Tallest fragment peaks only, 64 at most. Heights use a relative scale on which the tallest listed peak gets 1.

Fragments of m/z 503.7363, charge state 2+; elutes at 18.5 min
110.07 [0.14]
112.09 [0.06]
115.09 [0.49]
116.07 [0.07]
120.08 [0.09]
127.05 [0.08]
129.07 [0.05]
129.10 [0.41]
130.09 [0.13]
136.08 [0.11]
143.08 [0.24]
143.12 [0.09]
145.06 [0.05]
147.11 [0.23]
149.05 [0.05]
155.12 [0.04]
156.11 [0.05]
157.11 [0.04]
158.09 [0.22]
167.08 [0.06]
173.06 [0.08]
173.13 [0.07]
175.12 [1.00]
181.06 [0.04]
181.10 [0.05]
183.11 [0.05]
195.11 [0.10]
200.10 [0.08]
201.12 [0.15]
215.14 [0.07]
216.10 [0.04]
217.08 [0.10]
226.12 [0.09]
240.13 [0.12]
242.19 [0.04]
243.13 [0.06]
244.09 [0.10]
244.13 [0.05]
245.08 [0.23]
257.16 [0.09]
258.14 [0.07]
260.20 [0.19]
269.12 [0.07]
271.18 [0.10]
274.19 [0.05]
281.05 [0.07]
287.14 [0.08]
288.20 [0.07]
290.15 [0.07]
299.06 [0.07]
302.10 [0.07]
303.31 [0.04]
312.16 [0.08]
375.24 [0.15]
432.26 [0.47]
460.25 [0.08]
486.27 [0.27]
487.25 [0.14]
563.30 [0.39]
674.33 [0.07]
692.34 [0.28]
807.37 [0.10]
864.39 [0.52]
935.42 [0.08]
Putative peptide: AAGDEMGTVR
ID confidence: very high
PTMs: none; Formula: C39H67N13O16S; Error: +3.1 ppm; Backbone bonds with an ion: 9 of 9; Taxon: Mus musculus; Precursor neutral mass: 1005.458 Da; Order not fixed by the main ion series: none
Annotated peaks: 175.12 -> y1, 864.39 -> y8, 115.09 -> a2, 432.26 -> y4, 563.30 -> y5, 692.34 -> y6, 143.08 -> b2, 245.08 -> int DE, 158.09 -> y1-NH3, 375.24 -> y3, 201.12 -> int TV, 240.13 -> int GTV-H2O, 244.09 -> int AGD, 217.08 -> int DE-CO, 807.37 -> y7, 257.16 -> y2-NH3, 173.06 -> int GD, 935.42 -> y9, 200.10 -> b3, 302.10 -> int GDE, 258.14 -> int GTV, 674.33 -> y6-H2O, 173.13 -> int TV-CO, 112.09 -> imm. R-NH3, 183.11 -> int TV-H2O, 129.07 -> int AG, 274.19 -> y2, 145.06 -> int GD-CO, 157.11 -> y1-H2O

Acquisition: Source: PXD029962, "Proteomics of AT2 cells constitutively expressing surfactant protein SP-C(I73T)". The biological source of the sample is Mus musculus. Peptides were produced with trypsin as the protease. Instrument: Q Exactive HF, HCD.